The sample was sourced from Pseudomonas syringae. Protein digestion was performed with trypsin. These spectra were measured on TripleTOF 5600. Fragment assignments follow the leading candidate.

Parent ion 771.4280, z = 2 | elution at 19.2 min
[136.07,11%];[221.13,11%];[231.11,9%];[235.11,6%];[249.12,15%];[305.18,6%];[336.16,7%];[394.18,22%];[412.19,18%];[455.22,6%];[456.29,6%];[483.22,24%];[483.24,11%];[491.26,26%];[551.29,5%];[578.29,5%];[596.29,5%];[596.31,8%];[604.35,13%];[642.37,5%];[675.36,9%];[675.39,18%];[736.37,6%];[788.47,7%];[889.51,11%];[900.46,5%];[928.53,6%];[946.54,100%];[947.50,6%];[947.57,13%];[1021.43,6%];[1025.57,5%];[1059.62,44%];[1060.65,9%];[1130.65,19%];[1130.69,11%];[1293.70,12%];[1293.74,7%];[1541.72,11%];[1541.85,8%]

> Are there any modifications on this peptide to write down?
No, there is none to report.

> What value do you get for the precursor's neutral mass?
1540.841 Da = 2 × (m/z − 1.00728).

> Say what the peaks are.
305.18 y3 | 491.26 y4 | 604.35 y5 | 675.39 y6 | 788.47 y7 | 889.51 y8 | 946.54 y9 | 1059.62 y10 | 1130.65 y11 | 1293.74 y12 | 249.12 b2 | 412.19 b3 | 483.22 b4 | 596.31 b5 | 928.53 y9-H2O | 231.11 b2-H2O | 394.18 b3-H2O | 578.29 b5-H2O | 736.37 b7-H2O | 221.13 a2 | 336.16 TYA internal

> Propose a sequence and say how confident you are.
FTYAIGTLALWSAK
Confidence: confident, 99%